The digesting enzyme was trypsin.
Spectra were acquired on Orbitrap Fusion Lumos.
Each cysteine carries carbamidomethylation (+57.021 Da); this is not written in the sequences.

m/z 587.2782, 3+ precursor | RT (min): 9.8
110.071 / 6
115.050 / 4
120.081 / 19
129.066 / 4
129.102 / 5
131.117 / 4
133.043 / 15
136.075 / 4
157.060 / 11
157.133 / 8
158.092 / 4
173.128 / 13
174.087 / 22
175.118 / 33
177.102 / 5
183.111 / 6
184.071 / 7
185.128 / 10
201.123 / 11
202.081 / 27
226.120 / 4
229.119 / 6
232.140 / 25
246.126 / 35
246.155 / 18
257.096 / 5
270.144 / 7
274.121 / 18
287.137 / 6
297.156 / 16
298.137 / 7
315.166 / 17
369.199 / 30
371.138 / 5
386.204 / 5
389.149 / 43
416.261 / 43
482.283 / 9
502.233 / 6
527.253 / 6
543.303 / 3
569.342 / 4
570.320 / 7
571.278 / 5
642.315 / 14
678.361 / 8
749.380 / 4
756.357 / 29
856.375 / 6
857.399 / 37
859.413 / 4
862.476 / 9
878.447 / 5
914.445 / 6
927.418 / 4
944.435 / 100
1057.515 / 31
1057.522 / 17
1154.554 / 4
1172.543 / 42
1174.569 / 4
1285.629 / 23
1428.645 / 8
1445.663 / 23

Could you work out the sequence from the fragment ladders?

A neutral mass of 1758.813 Da follows from the precursor at m/z 587.2782 with charge 3+.

y series read C-terminus first; origin at water plus a proton (19.018):
y1 175.118: +156.100 = R
y2 232.140: +57.022 = G
y3 369.199: +137.059 = H
y4 482.283: +113.084 = L/I
y5 642.315: +160.032 = C(+57.02)
y6 756.357: +114.042 = N
y7 857.399: +101.042 = T
y8 944.435: +87.036 = S
y9 1057.522: +113.087 = L/I
y10 1172.543: +115.021 = D
y11 1285.629: +113.086 = L/I
y12 1445.663: +160.034 = C(+57.02)
Delta mass, final y ion to intact peptide (MH+): 314.16 = perhaps K + W, or Q + W (order unknown)

Series: b; read from: N-terminus; start: a proton (1.007):
b2 202.081: +201.074 = perhaps N + S (order unknown)
b3 315.166: +113.085 = L/I

The steps fix [201.074]LCLDLSTNCLHGR, where a mass stands for residues that they leave open. L stands for leucine or isoleucine, which have the same mass.

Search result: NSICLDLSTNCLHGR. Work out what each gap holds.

201.074: NS, 201.075 by calculation
Its calculated mass is 1758.814 Da, and the precursor gives 1758.813.

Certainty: 99%
Interpreted peaks: 175.118 (y1), 232.140 (y2), 369.199 (y3), 482.283 (y4), 642.315 (y5), 756.357 (y6), 857.399 (y7), 944.435 (y8), 1057.522 (y9), 1172.543 (y10), 1285.629 (y11), 1445.663 (y12), 202.081 (b2), 315.166 (b3), 158.092 (y1-NH3), 1428.645 (y12-NH3), 184.071 (b2-H2O), 297.156 (b3-H2O), 298.137 (b3-NH3), 174.087 (a2), 173.128 (int SI-CO), 183.111 (int SI-H2O), 201.123 (int SI), 229.119 (int LD), 246.126 (int IC-CO), 274.121 (int IC), 389.149 (int CLD), 502.233 (int ICLD), 110.071 (imm(H)), 133.043 (imm(C(cam)))